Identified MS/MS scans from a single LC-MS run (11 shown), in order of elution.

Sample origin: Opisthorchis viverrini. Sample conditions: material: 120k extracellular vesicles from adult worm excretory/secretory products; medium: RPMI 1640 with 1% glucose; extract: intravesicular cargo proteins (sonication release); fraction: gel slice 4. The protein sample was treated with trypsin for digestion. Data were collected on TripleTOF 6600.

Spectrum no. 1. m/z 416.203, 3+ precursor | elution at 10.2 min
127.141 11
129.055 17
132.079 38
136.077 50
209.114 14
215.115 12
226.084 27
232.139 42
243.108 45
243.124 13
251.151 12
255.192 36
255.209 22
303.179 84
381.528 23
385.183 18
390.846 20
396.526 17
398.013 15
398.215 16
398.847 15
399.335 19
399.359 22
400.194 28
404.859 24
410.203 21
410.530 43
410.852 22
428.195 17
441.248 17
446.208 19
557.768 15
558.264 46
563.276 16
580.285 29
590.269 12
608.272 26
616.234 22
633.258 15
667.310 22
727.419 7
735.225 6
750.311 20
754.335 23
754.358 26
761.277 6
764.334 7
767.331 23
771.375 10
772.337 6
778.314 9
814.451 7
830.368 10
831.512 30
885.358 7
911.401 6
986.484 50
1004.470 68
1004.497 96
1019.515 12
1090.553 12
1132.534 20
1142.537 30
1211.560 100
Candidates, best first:
- NQIHSSYNAGR | 99%
Ion assignments: 136.08 is immonium Y | 209.11 is y4++ | 215.12 is a2 | 226.08 is b2-NH3 | 232.14 is y2 | 243.11 is b2 | 251.15 is int. IH | 303.18 is y3 | 400.19 is y4-NH3 | 410.20 is parent-H2O+++ | 410.53 is parent-NH3+++ | 446.21 is y8++ | 557.77 is y10-H2O++ | 558.26 is y10-NH3++ | 563.28 is b5-NH3 | 580.29 is b5 | 667.31 is b6 | 754.36 is y7 | 830.37 is b7 | 986.48 is y9-H2O | 1004.50 is y9 | 1132.53 is y10

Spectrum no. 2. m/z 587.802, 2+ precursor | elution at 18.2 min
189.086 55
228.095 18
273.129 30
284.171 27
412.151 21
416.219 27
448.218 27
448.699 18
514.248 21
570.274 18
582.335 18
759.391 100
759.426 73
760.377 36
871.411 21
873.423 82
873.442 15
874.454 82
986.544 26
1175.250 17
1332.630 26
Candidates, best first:
- STLNPTLDSAR | 90%
Ion assignments: 189.09 is b2 | 284.17 is b3-H2O | 416.22 is b4 | 448.22 is y4 | 514.25 is int. PTLDS | 759.39 is y7 | 873.44 is y8 | 986.54 is y9

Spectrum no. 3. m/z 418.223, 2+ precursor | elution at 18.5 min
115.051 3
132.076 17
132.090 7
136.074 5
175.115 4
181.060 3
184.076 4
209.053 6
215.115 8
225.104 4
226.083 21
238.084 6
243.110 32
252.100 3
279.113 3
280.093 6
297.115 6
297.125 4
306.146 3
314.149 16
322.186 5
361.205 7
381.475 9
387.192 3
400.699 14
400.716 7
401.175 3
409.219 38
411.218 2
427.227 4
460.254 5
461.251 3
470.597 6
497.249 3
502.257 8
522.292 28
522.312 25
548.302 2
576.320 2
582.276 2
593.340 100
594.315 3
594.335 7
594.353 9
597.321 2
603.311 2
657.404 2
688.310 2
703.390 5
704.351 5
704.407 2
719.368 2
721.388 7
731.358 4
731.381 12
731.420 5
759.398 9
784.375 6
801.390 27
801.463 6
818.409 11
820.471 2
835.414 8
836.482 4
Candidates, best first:
- NQALSFR | 99%
Ion assignments: 175.12 is y1 | 215.12 is a2 | 225.10 is b2-H2O | 226.08 is b2-NH3 | 243.11 is b2 | 297.12 is b3-NH3 | 314.15 is b3 | 322.19 is y2 | 361.21 is y6++ | 409.22 is y3 | 427.23 is b4 | 497.25 is b5-NH3 | 522.31 is y4 | 576.32 is y5-NH3 | 593.34 is y5 | 594.34 is y5 13C | 594.35 is y5 13C | 703.39 is y6-H2O | 704.35 is y6-NH3 | 721.39 is y6

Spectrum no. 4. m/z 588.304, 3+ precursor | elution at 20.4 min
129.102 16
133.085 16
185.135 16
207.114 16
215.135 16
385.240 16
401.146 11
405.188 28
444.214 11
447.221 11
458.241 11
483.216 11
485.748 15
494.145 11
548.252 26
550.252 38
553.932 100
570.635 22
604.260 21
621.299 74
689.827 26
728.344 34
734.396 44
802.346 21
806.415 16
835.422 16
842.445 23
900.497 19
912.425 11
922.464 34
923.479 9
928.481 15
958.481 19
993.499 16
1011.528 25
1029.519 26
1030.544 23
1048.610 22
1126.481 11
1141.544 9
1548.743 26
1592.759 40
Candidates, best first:
- EKNNLEISTLAQQM(+15.99)K | 90%
Ion assignments: 129.10 is y1-H2O | 405.19 is y3-NH3 | 550.25 is y4 | 604.26 is y5-NH3 | 621.30 is y5 | 728.34 is b6 | 734.40 is y6 | 835.42 is y7 | 922.46 is y8 | 923.48 is y8 13C | 928.48 is b8 | 1011.53 is b9-H2O | 1029.52 is b9

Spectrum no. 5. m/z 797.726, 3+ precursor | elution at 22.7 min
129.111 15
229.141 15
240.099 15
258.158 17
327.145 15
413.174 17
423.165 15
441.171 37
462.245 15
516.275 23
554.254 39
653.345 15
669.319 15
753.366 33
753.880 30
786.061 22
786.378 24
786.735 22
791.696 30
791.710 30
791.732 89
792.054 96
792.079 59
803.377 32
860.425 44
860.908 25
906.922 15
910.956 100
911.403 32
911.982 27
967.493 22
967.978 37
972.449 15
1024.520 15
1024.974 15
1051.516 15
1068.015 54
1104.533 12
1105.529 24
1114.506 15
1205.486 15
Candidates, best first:
- QQSNLTDVTVSIDERNESVEK | 90%
Ion assignments: 129.11 is immonium R | 240.10 is b2-NH3 | 441.17 is b4-NH3 | 462.25 is y4 | 554.25 is b5-NH3 | 753.37 is y13++ | 753.88 is y13++ 13C | 791.73 is parent-H2O+++ | 792.05 is parent-NH3+++ | 792.08 is parent-H2O+++ 13C | 860.43 is y15++ | 910.96 is y16++ | 967.49 is y17++ | 972.45 is y8-H2O | 1024.52 is y18++ | 1068.02 is y19++ | 1105.53 is y9 | 1114.51 is b20-NH3++

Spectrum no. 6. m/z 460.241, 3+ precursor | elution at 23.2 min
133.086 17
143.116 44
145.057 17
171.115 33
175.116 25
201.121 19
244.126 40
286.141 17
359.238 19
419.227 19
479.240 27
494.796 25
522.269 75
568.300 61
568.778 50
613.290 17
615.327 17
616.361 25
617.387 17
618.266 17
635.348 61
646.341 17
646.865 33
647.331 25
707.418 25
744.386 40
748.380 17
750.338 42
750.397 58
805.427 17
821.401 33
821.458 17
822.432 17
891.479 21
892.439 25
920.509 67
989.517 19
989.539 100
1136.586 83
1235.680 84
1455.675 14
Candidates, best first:
- SGVFPFESQRPK | 90%
Ion assignments: 145.06 is b2 | 244.13 is b3 | 568.30 is b10++ | 646.34 is y11++ | 744.39 is y6 | 891.48 is y7

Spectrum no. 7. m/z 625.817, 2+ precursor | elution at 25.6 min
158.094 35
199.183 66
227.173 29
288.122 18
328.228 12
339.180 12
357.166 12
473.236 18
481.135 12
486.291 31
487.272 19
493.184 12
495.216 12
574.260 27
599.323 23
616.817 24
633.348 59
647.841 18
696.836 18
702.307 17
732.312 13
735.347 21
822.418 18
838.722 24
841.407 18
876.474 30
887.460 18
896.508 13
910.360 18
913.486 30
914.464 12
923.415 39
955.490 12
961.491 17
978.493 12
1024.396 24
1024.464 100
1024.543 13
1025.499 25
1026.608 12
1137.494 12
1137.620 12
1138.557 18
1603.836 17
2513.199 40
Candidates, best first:
- ILTTSDFYYK | 90%
Ion assignments: 199.18 is a2 | 227.17 is b2 | 328.23 is b3 | 473.24 is y3 | 616.82 is parent-H2O++ | 735.35 is y5 | 923.42 is y7 | 1024.46 is y8

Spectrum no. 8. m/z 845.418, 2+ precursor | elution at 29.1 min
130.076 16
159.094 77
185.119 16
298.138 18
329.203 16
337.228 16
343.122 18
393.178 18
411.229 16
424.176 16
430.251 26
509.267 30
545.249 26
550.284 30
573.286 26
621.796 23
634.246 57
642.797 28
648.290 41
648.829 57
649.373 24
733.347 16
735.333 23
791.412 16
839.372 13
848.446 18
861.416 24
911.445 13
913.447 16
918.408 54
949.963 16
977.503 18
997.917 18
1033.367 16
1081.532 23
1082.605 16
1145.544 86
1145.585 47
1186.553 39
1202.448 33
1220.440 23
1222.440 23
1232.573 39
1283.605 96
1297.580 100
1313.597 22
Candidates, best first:
- LASWSPAELDQVAM(+15.99)R | 90%
Ion assignments: 159.09 is immonium W | 185.12 is b2 | 298.14 is int. PAE | 393.18 is y3 | 545.25 is b5 | 573.29 is y10++ | 735.33 is y6 | 848.45 is y7 | 913.45 is y8-CH4SO | 977.50 is y8 | 1145.54 is y10 | 1232.57 is y11 | 1297.58 is b12

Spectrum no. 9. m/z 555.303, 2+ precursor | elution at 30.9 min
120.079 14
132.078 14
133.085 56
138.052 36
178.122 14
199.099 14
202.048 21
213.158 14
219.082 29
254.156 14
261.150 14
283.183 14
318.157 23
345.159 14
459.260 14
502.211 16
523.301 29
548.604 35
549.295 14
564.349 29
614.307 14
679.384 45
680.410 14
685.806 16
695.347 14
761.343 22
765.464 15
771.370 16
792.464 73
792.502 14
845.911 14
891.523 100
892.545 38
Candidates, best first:
- AM(+15.99)VLDYILR | 99%
Ion assignments: 219.08 is b2 | 254.16 is b3-CH4SO | 318.16 is b3 | 523.30 is parent-CH4SO++ | 564.35 is y4 | 679.38 is y5 | 792.46 is y6 | 891.52 is y7

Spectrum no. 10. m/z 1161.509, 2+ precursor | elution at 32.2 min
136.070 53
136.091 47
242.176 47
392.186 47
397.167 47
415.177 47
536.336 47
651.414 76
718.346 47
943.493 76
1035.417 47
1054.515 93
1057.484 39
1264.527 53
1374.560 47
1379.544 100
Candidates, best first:
- (+42.01)-GDSLFRDDSGGDDEYDYLIK | 90%
Ion assignments: 397.17 is b4-H2O | 415.18 is b4 | 536.34 is y4 | 718.35 is b6 | 943.49 is y7 | 1035.42 is b9 | 1054.52 is y18++ | 1264.53 is b12 | 1374.56 is y12 | 1379.54 is b13

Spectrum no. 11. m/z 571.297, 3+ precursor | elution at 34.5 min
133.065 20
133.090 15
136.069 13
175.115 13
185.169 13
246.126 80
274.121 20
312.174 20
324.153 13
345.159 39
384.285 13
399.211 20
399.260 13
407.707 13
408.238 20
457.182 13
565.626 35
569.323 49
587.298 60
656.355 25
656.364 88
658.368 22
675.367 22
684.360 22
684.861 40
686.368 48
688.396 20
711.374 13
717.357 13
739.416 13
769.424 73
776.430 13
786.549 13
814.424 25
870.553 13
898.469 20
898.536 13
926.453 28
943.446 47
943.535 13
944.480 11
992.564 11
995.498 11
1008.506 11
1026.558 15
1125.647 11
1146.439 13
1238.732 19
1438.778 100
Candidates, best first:
- C(+57.02)LAEIVQELSGISHR | 99%
Ion assignments: 175.12 is y1 | 246.13 is a2 | 274.12 is b2 | 312.17 is y2 | 345.16 is b3 | 399.21 is y3 | 565.63 is parent-NH3+++ | 569.32 is y5 | 587.30 is b5 | 656.36 is y6 | 658.37 is a6 | 675.37 is y12-H2O++ | 684.36 is y12++ | 686.37 is b6 | 711.37 is y13-NH3++ | 769.42 is y7 | 776.43 is y14++ | 814.42 is b7 | 898.47 is y8 | 926.45 is b8-NH3 | 943.45 is b8 | 1008.51 is y9-H2O | 1026.56 is y9 | 1238.73 is y11 | 1438.78 is y13